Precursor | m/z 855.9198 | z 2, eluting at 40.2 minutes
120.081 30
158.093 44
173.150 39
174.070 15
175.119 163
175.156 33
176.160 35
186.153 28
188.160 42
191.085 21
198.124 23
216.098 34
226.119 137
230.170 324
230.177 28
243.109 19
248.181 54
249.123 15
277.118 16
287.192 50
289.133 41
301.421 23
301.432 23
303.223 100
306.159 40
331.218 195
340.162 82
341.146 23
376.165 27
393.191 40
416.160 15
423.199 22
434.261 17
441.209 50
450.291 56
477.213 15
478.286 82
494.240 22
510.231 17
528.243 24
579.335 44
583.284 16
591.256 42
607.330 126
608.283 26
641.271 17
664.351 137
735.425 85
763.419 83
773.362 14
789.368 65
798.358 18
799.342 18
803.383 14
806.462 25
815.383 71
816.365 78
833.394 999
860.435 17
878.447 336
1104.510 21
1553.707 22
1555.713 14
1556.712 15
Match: (tmt)-TFEGVDPQNTSMR (99%)
PTMs: a TMT 6/10/11-plex tag on the N-terminus
Chemical formula: C69[13C]4H116N19[15N]O25S
Theoretical neutral mass: 1709.8246 Da
Precursor mass error: +0.3 ppm
Share of listed intensity explained: 84%
Cleavages seen: 11 of 12
Protein's organism: Mus musculus
Measured neutral mass: 1709.825 Da
Fragment assignments: immonium F 120.081, y1-NH3 158.093, y1 175.119, internal PQ-CO 198.124, internal NT 216.098, internal PQ 226.119, tag ion 230.170, internal QN 243.109, internal FE-CO 249.123, internal FE 277.118, y2-NH3 289.133, a1 303.223, y2 306.159, b1 331.218, internal PQN 340.162, internal DPQ 341.146, y3-NH3 376.165, y3 393.191, internal PQNT 441.209, a2 450.291, y4-NH3 477.213, b2 478.286, y4 494.240, internal PQNTS 528.243, a3 579.335, y5-NH3 591.256, b3 607.330, y5 608.283, b4 664.351, a5 735.425, b5 763.419, y7-H2O 815.383, y7-NH3 816.365, y7 833.394, b6-H2O 860.435, b6 878.447, y10 1104.510

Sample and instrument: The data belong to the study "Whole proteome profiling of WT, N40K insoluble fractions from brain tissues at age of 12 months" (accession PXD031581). Species: Mus musculus. The digest was prepared with trypsin. Recorded with HCD fragmentation (instrument: Q Exactive HF).